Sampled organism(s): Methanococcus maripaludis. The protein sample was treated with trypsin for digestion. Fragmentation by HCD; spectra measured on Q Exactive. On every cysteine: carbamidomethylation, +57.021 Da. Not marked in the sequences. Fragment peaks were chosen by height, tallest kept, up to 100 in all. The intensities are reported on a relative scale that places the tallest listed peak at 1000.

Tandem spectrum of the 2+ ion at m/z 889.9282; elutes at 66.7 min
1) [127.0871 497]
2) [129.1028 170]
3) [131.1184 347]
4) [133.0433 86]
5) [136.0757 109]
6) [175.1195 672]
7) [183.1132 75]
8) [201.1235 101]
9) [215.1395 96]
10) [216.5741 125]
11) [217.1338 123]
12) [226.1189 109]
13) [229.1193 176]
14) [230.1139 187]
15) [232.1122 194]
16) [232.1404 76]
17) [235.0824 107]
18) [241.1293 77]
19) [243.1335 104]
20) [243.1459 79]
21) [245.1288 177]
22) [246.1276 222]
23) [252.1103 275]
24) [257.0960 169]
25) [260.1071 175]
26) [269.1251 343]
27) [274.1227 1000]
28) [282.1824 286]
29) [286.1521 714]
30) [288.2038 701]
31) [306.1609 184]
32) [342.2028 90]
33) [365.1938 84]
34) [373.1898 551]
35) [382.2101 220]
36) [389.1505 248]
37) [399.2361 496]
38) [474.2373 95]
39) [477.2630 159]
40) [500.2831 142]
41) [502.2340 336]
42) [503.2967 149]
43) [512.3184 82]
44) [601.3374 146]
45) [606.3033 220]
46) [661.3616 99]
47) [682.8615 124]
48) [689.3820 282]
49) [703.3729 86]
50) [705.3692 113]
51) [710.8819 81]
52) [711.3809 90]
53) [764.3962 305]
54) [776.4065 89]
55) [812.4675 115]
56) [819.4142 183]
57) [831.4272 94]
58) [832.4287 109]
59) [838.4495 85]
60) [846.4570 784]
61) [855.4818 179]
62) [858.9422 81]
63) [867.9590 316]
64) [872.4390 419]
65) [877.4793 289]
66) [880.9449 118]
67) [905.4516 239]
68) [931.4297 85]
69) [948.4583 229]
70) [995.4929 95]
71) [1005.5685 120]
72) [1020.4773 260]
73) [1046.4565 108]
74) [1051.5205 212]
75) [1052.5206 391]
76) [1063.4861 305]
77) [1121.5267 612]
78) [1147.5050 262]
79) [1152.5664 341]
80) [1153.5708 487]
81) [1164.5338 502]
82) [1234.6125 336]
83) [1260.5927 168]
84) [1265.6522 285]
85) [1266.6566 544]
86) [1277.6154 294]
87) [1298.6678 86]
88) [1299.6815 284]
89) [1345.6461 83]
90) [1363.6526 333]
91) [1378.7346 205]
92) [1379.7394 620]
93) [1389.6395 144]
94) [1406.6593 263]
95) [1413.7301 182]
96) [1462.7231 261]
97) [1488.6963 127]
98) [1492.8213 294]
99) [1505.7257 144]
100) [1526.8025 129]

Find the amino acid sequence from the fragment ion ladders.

The neutral mass calculated from the precursor m/z 889.9282 and charge 2+ is 1777.842 Da.

y series | from C-terminus | start H2O + H+ (19.018):
y1 175.1195: +156.1017 = R
y2 306.1609: +131.0414 = M
y3 477.2630: +171.1021 = K(+43.01)
y4 606.3033: +129.0403 = E
y5 705.3692: +99.0659 = V
y6 819.4142: +114.0450 = N
y7 948.4583: +129.0441 = E
y8 1063.4861: +115.0278 = D
y9 1164.5338: +101.0477 = T
y10 1277.6154: +113.0816 = L/I
y11 1406.6593: +129.0439 = E
y12 1505.7257: +99.0664 = V
Step from the final y ion to the whole peptide (MH+): 273.12 = a gap (could be C(+57.02) + L/I, or S + W, in either order)

With a proton (1.007) as the starting point, the b ladder from the N-terminus reads:
b2 274.1227: +273.1154 = a gap (could be C(+57.02) + L/I, or S + W, in either order)
b3 373.1898: +99.0671 = V
b4 502.2340: +129.0442 = E

From these steps alone: [273.1154 Da]VELTDENVEK(+43.01)MR. Leu and Ile weigh the same, so both are written L.

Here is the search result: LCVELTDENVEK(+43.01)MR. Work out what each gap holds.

Gap 273.1154 -> LC(+57.02) (273.115)
Total: 1777.834 Da calculated, 1777.842 Da from the precursor.

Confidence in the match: probable
Annotated peaks: 175.1195 = y1, 306.1609 = y2, 477.2630 = y3, 606.3033 = y4, 705.3692 = y5, 819.4142 = y6, 948.4583 = y7, 1063.4861 = y8, 1164.5338 = y9, 1277.6154 = y10, 1406.6593 = y11, 1505.7257 = y12, 274.1227 = b2, 373.1898 = b3, 502.2340 = b4, 931.4297 = y7-NH3, 1046.4565 = y8-NH3, 1147.5050 = y9-NH3, 1260.5927 = y10-NH3, 1389.6395 = y11-NH3, 1488.6963 = y12-NH3, 246.1276 = a2, 474.2373 = a4, 342.2028 = internal VEL, 389.1505 = internal CVE, 133.0433 = imm. C(cam)